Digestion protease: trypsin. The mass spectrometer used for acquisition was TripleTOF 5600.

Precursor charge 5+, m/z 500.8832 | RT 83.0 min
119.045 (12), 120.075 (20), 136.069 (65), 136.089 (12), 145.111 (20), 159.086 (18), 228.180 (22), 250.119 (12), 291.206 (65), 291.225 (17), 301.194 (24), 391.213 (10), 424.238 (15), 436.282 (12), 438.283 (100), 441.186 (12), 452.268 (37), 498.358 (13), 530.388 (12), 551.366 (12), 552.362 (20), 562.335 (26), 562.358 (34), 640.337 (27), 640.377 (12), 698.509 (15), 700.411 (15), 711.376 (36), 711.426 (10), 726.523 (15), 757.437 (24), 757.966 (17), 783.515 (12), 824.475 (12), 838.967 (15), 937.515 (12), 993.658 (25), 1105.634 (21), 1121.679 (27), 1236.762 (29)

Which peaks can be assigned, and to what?
y2 (438.283) | y4 (640.337) | y5 (711.376) | y6 (824.475) | b2 (530.388) | b4 (726.523) | b8 2+ (562.335) | b9 (1236.762) | b10 2+ (700.411) | b11 2+ (757.437) | b12 2+ (838.967)

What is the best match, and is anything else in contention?
1. (itraq4)-LK(itraq4)PVGPNELYNYIASDFK(itraq4), 99%